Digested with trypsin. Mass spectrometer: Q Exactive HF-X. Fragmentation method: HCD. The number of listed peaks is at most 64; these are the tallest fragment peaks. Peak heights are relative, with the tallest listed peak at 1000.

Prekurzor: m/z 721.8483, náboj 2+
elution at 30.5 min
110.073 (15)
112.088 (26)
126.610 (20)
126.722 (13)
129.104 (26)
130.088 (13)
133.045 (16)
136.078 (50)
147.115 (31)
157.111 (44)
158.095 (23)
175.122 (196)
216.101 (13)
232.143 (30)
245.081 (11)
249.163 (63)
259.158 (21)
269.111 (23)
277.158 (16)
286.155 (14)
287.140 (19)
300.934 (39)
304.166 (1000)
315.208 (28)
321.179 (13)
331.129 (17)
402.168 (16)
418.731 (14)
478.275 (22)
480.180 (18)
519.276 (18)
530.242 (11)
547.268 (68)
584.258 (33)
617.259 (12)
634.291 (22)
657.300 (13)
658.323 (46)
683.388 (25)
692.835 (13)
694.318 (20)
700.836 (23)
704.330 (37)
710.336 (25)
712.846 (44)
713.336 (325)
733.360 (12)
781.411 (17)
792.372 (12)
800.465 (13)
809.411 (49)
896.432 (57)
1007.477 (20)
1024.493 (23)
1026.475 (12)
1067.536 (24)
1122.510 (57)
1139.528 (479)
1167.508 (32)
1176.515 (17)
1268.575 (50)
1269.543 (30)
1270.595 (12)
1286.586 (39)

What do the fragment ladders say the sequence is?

With m/z 721.8483 and charge 2+, the precursor has a neutral mass of 1441.682 Da.

Stepping through the y ions from the C-terminus, beginning from water plus a proton (19.018):
y1 175.122: +156.104 = R
y2 304.166: +129.044 = E
y(n) 634.291: +330.125 = a gap that this step does not resolve
y(n) 733.360: +99.069 = V
y(n) 1286.586: +553.226 = a gap that this step does not resolve
MH+ exceeds the last y ion by 156.10, corresponding to R

b series, N-terminal residue first, counted from a proton (1.007):
b(n) 547.268: +546.261 = a gap that this step does not resolve
b(n) 710.336: +163.068 = Y
b(n) 809.411: +99.075 = V
b(n) 896.432: +87.021 = S
b(n) 1024.493: +128.061 = Q
b(n) 1139.528: +115.035 = D
b(n) 1268.575: +129.047 = E
Difference between MH+ less water and the last b ion: 156.10 = R

Given the precursor mass, the b ion at 547.268 and the y ion at 1286.586 break bonds that are 390.16 apart: a gap that this step does not resolve

Sequence with mass gaps: R<gap 390.16>YVSQDER.

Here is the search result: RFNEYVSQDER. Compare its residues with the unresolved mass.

FNE accounts for the 390.16 gap (calc. 390.154).
Peptide mass: 1441.659 Da (calculated).

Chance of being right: 98%
Matched peaks:
y1 175.12
y2 304.17
y5 634.29
y6 733.36
y10 1286.59
b4 547.27
b5 710.34
b6 809.41
b7 896.43
b8 1024.49
b9 1139.53
b10 1268.58
y1-H2O 157.11
y1-NH3 158.10
y2-H2O 286.16
y2-NH3 287.14
y3-NH3 402.17
y5-NH3 617.26
y10-NH3 1269.54
b4-NH3 530.24
b6-NH3 792.37
b8-NH3 1007.48
b9-NH3 1122.51
a4 519.28
a6 781.41
parent-H2O 2+ 712.85
parent-NH3 2+ 713.34
int(SQ) 216.10
int(DE) 245.08
int(SQD) 331.13
Imm-R-NH3 112.09
Imm-Y 136.08